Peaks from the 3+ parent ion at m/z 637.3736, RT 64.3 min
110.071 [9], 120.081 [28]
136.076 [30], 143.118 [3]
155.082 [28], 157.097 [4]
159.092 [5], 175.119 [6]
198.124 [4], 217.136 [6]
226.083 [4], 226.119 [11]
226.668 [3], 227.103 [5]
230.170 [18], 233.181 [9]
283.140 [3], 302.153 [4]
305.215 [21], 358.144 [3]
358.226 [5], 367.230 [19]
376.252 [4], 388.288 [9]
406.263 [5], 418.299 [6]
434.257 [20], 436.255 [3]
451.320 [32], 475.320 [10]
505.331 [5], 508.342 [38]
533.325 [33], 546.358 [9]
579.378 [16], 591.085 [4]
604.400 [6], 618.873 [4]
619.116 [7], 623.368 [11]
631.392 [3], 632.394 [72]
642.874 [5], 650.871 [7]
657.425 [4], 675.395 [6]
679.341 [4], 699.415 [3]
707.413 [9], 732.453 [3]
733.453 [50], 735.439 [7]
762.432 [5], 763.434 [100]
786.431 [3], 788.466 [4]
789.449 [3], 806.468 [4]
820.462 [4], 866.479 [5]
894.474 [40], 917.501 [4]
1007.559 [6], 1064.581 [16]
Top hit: [TMTpro]-EVVMMIGLPGAGK[TMTpro] (prob. 0.99)
Mods: a TMTpro tag on the N-terminus and a TMTpro tag on K13
Error: -1.9 ppm
Intensity explained: 66%
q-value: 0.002
Organism: Homo sapiens
Peptide ends: one end was not made by the enzyme
Fragment matches: y1 +K[TMTpro] = 451.32 | y2 +G = 508.34 | y3 +A = 579.38 | y5 +PG = 733.45 | y5^2 = 367.23 | b1 +[TMTpro]-E = 434.26 | b2 +V = 533.33 | b3 +V = 632.39 | b4 +M = 763.43 | b5 +M = 894.47 | b6 +I = 1007.56 | b7 +G = 1064.58 | a1 = 406.26 | a2 = 505.33 | a3 = 604.40 | a4 = 735.44 | a5 = 866.48 | int(PG) = 155.08 | int(PGA) = 226.12 | int(PGAG) = 283.14 | int(MIG) = 302.15 | whole tag = 305.22

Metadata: The sample was prepared from Homo sapiens. Experimental condition: strain: LNCaP; material: nuclear lysate. Enzymatic digestion was performed using trypsin. Instrument used: Orbitrap Exploris 480. Fragmentation used: HCD.